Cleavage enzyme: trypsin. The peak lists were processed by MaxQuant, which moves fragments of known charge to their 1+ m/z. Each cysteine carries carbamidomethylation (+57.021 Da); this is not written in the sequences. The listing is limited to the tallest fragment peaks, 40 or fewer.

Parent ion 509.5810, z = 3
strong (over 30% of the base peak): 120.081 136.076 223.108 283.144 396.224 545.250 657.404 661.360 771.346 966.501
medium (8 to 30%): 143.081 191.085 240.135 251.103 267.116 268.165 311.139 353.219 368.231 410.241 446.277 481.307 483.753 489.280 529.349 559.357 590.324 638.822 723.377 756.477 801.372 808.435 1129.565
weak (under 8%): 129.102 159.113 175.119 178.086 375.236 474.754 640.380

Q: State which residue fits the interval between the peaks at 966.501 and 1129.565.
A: Measured gap 163.064 versus residue mass 163.063: a match to tyrosine (Y).

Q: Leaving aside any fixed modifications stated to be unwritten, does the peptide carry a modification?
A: No.

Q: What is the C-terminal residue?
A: K, lysine.

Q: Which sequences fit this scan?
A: {"SYFYGTFATADRK": "99%"}

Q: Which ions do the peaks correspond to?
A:
m/z 489.28: y4
m/z 590.32: y5
m/z 661.36: y6
m/z 808.44: y7
m/z 966.50: y9
m/z 483.75: y9^2
m/z 1129.57: y10
m/z 638.82: y11^2
m/z 251.10: b2
m/z 129.10: y1-18
m/z 474.75: y9-18^2
m/z 223.11: a2
m/z 283.14: YF-28 internal
m/z 311.14: YF internal
m/z 120.08: imm F
m/z 136.08: imm Y

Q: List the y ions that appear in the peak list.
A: y4, y5, y6, y7, y9, y10 and y11.